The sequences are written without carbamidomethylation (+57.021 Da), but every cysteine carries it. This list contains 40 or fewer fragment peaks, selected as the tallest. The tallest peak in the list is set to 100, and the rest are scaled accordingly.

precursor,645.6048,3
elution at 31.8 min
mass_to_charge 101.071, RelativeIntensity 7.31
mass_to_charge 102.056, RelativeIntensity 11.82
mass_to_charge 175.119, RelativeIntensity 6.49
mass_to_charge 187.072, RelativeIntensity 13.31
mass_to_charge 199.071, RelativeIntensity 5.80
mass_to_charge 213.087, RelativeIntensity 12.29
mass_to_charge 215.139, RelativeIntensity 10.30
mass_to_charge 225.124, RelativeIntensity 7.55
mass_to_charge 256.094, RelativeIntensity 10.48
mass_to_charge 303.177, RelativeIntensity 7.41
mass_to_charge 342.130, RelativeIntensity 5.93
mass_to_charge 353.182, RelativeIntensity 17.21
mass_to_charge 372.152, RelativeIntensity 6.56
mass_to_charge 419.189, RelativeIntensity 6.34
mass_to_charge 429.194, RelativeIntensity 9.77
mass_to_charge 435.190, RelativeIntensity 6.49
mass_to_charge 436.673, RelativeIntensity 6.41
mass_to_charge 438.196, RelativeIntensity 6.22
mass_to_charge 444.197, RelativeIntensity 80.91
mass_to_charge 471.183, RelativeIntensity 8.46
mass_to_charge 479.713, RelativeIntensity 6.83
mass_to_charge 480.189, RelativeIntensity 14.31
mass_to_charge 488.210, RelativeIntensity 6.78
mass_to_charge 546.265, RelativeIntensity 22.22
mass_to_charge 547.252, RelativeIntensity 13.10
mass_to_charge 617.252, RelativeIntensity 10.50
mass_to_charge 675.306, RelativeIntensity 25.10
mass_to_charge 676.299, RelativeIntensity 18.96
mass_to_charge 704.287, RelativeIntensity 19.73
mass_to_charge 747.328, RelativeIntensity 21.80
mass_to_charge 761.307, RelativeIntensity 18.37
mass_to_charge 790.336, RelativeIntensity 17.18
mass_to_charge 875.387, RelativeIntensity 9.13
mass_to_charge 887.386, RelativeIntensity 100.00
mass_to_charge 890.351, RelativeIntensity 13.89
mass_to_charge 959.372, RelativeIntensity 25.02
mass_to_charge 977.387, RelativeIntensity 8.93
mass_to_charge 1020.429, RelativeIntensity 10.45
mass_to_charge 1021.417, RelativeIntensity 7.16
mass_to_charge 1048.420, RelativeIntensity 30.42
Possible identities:
#1 RESDESGESAPDEGGEGAR, 0.99
PTMs: none
Calculated mass: 1933.7886 Da
Intensity explained: 77%
Bond coverage: 12 of 18
Protein match: Autophagy-related protein 9A (ATG9A, Q7Z3C6)
Species: Homo sapiens
Peaks accounted for: y1 175.119 | y3 303.177 | y6 546.265 | y7 675.306 | y8 790.336 | y9 887.386 | y9++ 444.197 | y10++ 479.713 | b4 488.210 | b5 617.252 | b6 704.287 | b7 761.307 | b8 890.351 | b9 977.387 | b10 1048.420 | y9-H2O++ 435.190 | b4-NH3 471.183 | b7-H2O++ 372.152 | b8-H2O++ 436.673 | b9-H2O 959.372 | b9-H2O++ 480.189 | a10 1020.429 | GE internal 187.072 | PD internal 213.087 | PDE internal 342.130 | immonium E 102.056

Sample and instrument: Sample origin: Homo sapiens. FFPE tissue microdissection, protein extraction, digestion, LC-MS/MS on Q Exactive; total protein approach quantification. Conditions of this sample: material: colorectal tissue, microdissected cells (FFPE); clinical group: adenoma. Digestion protease: trypsin. Which fragmentation method? HCD.